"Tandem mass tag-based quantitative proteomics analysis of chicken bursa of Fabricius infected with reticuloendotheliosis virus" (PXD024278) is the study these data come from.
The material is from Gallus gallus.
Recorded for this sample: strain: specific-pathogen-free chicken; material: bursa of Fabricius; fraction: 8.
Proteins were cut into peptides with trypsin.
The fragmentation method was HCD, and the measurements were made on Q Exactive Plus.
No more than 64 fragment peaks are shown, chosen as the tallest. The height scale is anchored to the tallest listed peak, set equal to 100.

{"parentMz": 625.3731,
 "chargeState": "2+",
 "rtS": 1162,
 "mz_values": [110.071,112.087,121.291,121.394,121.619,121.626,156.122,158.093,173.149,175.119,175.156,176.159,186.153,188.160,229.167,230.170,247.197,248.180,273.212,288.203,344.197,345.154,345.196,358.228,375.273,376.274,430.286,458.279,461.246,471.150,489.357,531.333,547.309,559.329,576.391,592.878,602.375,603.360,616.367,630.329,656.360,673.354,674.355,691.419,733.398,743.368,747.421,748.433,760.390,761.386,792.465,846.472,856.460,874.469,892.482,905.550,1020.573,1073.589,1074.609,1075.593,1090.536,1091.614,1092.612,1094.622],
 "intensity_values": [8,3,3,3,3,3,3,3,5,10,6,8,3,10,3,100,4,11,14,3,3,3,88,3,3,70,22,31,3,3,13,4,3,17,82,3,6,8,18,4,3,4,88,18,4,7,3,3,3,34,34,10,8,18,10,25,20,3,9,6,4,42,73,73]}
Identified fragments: 376.274 [y1], 489.357 [y2], 576.391 [y3], 691.419 [y4], 792.465 [y5], 905.550 [y6], 345.196 [b1], 458.279 [b2], 559.329 [b3], 674.355 [b4], 761.386 [b5], 874.469 [b6], 856.460 [b6-H2O], 430.286 [a2], 531.333 [a3], 846.472 [a6], 616.367 [precursor-H2O++], 230.170 [whole tag]
Proposed peptide: [TMT6plex]-DITDSIK[TMT6plex]
Reliability: strong
Other candidates: [TMT6plex]-DITDSLK[TMT6plex] (very weak)
The I/L forms fit the peaks equally well.
Modified residues: a TMT 6/10/11-plex tag on the N-terminus and a TMT 6/10/11-plex tag on K7
Elemental formula: C49[13C]8H98N10[15N]2O18
Intensity explained: 62%
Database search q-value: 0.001
Residues the ladder does not order: none